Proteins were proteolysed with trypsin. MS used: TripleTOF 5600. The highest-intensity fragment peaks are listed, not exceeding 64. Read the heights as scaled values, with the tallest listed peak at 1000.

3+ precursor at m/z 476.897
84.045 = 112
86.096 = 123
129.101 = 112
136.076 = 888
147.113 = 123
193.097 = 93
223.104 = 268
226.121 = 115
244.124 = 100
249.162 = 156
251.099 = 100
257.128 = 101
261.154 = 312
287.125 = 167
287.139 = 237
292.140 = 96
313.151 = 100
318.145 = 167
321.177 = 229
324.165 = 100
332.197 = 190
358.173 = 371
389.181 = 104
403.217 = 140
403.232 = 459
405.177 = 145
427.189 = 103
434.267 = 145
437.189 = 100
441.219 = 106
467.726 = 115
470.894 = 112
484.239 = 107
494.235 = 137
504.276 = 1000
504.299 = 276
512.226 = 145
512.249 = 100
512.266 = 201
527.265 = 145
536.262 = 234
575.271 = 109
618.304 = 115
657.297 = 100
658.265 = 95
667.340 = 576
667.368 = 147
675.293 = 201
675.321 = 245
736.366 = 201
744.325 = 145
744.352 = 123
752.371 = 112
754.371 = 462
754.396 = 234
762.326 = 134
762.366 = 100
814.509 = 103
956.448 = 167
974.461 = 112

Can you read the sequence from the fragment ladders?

Precursor at m/z 476.897 and 3+, hence neutral mass 1427.669 Da.

y ions: C-terminus first, starting mass water plus a proton (19.018):
y1 147.113: +128.095 = K
y2 261.154: +114.041 = N
y3 332.197: +71.043 = A
y4 403.232: +71.035 = A
y5 504.276: +101.044 = T
y6 667.340: +163.064 = Y
y7 754.371: +87.031 = S
y9 974.461: +220.090 = a gap that may be G + Y (this step gives no order)
What remains between the final y ion and the whole peptide (MH+)? 454.22 = an unassigned stretch

The b ladder begins at 1.007 (a proton) and is read from the N-terminus:
b ion 287.139: +286.132 = an unassigned stretch
b ion 358.173: +71.034 = A
b ion 512.249: +154.076 = a gap that may be G + P (this step gives no order)
b ion 675.321: +163.072 = Y

Joining the ladders at b 358.173 and y 974.461: 97.05 = P
Joining the ladders at b 512.249 and y 974.461: 57.03 = G

Together the steps give <gap 286.132>APGYSYTAANK, with each open stretch written as its mass.

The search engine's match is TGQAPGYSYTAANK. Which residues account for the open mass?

TGQ accounts for the 286.132 gap (calc. 286.128).
The whole peptide comes to 1427.668 Da, against 1427.669 measured.

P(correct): 99%
Ion assignments:
504.276	y5
136.076	Imm-Y
667.340	y6
754.371	y7
403.232	y4
358.173	b4
261.154	y2
675.321	b7
287.139	b3
536.262	y10++
736.366	y7-H2O
332.197	y3
318.145	int(PGY)
956.448	y9-H2O
405.177	int(PGYS)
744.325	b8-H2O
494.235	b6-H2O
762.326	b8
147.113	y1
226.121	int(APG)
129.101	y1-H2O
84.045	Imm-Q-NH3
470.894	precursor-H2O+++
974.461	y9
389.181	int(APGY)
244.124	y2-NH3
512.249	b6
657.297	b7-H2O